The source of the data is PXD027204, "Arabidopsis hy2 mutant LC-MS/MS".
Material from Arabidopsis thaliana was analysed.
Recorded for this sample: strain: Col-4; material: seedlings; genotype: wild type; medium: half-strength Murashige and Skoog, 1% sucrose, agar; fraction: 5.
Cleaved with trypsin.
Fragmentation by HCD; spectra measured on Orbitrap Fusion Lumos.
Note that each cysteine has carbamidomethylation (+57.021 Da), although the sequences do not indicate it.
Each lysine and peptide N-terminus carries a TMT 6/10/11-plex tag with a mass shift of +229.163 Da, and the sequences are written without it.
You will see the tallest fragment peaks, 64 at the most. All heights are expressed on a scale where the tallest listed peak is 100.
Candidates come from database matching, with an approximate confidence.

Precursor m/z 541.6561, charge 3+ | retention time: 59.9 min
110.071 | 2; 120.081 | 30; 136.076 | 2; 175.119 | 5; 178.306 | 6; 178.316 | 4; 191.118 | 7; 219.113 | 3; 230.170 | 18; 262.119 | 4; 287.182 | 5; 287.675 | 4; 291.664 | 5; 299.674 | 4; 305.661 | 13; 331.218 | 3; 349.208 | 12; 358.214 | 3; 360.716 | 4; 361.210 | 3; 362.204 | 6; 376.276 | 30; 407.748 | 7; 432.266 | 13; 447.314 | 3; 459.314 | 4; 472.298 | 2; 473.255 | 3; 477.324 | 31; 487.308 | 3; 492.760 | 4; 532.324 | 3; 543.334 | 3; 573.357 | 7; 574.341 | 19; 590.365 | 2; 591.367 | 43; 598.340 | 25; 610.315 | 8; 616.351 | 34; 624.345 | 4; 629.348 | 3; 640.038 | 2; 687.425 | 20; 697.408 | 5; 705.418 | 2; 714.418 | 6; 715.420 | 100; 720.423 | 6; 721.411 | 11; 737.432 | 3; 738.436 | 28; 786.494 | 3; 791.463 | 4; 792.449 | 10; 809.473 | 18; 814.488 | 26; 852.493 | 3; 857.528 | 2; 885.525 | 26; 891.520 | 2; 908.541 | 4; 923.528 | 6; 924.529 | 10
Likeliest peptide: TTPSVVAFNTK
Chance of being right: 99%
Lower-ranked matches: nothing close
Modifications: only the fixed ones; Formula: C68[13C]8H125N15[15N]2O21; Calculated mass: 1621.9445 Da; Mass error: +1.2 ppm; Bond coverage: 9 of 10; Measured neutral mass: 1621.946 Da
Assigned peaks:
120.081 imm(F)
191.118 internal AF-CO
219.113 internal AF
230.170 whole tag
262.119 internal FN
287.182 y_3-H2O(2+)
287.675 y_3-NH3(2+)
331.218 b_1
360.716 y_4-H2O(2+)
361.210 y_4-NH3(2+)
376.276 y_1
432.266 b_2
459.314 y_2-H2O
477.324 y_2
573.357 y_3-H2O
574.341 y_3-NH3
591.367 y_3
598.340 b_4-H2O
616.351 b_4
687.425 a_5
697.408 b_5-H2O
715.420 b_5
720.423 y_4-H2O
721.411 y_4-NH3
738.436 y_4
786.494 a_6
791.463 y_5-H2O
792.449 y_5-NH3
809.473 y_5
814.488 b_6
857.528 a_7
885.525 b_7
891.520 y_6-NH3
908.541 y_6